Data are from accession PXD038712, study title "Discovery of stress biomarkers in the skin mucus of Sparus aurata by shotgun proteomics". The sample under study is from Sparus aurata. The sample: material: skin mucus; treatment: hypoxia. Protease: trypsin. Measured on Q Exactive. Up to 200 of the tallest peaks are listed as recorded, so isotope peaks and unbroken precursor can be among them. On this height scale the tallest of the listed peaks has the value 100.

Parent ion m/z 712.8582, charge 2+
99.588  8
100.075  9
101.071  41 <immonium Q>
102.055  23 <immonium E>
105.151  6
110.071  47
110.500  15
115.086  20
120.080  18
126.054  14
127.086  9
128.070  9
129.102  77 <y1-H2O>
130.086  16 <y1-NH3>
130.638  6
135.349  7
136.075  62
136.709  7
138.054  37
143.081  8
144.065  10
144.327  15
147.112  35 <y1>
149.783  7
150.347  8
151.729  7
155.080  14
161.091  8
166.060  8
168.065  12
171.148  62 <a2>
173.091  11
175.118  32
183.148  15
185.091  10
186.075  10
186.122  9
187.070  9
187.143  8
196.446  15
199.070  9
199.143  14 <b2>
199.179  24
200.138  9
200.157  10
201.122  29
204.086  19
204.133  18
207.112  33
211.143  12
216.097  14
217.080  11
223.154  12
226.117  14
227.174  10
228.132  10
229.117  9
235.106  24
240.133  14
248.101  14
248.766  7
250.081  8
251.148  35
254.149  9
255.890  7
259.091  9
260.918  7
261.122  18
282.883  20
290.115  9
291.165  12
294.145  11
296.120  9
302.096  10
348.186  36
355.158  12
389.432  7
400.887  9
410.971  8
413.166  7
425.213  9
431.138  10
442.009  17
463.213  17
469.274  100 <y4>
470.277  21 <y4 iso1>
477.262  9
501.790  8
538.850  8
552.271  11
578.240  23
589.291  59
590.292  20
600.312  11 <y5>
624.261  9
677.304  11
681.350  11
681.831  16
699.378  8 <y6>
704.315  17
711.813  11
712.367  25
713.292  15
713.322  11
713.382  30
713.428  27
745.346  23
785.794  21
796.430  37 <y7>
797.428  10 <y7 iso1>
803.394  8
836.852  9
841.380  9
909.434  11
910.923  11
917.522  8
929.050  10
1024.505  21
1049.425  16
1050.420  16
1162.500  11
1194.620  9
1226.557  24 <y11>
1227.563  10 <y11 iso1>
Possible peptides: {"VVDGEEPVMPPQK": 0.99}
Formula: C62H101N15O21S | Calculated mass: 1423.7017 Da | Cleavages seen: 6 of 12 | Source protein: Zinc finger CCCH-type containing 11A (zc3h11a, A0A671UBU3) | Residues: 319-331 | Protein's organism: Sparus aurata | Residues the ladder does not order: D3-E6, P10-Q12
Likely interfering peptide: YPLNC[+57.0215]ADPTSER [z=2] - y1 175.118, b2 261.122, y5 589.291, y6 704.315, y9 1049.425, y10 1162.500